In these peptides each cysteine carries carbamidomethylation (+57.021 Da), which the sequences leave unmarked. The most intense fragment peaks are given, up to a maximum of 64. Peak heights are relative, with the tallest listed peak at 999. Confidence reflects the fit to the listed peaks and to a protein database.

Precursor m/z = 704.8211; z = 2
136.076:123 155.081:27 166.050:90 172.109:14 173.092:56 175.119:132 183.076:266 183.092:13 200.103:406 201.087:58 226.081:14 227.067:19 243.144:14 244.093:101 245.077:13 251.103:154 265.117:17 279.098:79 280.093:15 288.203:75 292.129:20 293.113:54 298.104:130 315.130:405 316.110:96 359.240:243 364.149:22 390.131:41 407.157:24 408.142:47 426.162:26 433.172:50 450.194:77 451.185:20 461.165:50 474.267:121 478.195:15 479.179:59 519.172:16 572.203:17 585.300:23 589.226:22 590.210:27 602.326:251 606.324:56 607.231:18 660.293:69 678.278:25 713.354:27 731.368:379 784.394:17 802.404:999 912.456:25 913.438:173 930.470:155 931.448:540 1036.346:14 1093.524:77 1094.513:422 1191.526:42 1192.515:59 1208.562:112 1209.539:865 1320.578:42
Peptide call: AQDYQ[Deamidated]AEQDALR (confident, 99%)
Mods: deamidation on Q5; Matched intensity: 87%; Backbone bonds with an ion: 10 of 11; Protein match: Cilia- and flagella-associated protein 45 (CFAP45, Q9UL16); Residues: 379-390; Protein's organism: Homo sapiens; Neutral mass: 1407.628 Da
Labelled peaks: immonium Y 136.076, a2 172.109, internal Q[Deamidated]A-CO 173.092, y1 175.119, b2-NH3 183.076, b2 200.103, internal Q[Deamidated]A 201.087, internal QD 244.093, internal DY-CO 251.103, internal YQ[Deamidated]-CO 265.117, internal DY 279.098, y2 288.203, internal YQ[Deamidated] 293.113, b3-NH3 298.104, b3 315.130, y3 359.240, internal YQ[Deamidated]A 364.149, internal QDY 407.157, internal DYQ[Deamidated] 408.142, b4-NH3 461.165, y4 474.267, b4 478.195, internal DYQ[Deamidated]A 479.179, y5-NH3 585.300, b5-H2O 589.226, b5-NH3 590.210, y5 602.326, b5 607.231, y11-H2O^2+ 660.293, b6 678.278, y6-H2O 713.354, y6 731.368, y7-H2O 784.394, y7 802.404, y8-H2O 913.438, y8 931.448, y9 1094.513, y10-H2O 1191.526, y10-NH3 1192.515, y10 1209.539, y11-NH3 1320.578

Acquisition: The analysed material came from Homo sapiens. Enzymatic digestion was performed using trypsin. Peptide fragmentation: HCD.